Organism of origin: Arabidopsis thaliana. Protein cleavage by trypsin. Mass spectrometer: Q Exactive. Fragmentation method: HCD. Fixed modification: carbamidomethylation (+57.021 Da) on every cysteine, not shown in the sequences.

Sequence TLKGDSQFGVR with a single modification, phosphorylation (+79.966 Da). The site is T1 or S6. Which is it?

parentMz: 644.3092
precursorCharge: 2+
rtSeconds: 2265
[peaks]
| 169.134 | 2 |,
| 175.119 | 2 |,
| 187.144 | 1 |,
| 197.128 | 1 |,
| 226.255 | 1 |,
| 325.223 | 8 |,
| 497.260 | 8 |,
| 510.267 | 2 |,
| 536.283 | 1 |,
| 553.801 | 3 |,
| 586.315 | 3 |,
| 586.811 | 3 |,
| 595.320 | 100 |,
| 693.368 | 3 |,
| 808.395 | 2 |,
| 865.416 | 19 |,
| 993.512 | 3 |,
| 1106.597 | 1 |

The ions y9++ at 497.260, y6 at 693.368 and y8 at 865.416 fit T1 and not S6. The peptide is T[Phospho]LKGDSQFGVR, with the modification on T1.

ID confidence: secure
Annotated peaks:
y1	175.119
b2-H3PO4	197.128
b3-H3PO4	325.223
y9++	497.260
y10++	553.801
p-H3PO4++	595.320
y6	693.368
y7	808.395
y8	865.416
y9	993.512
y10	1106.597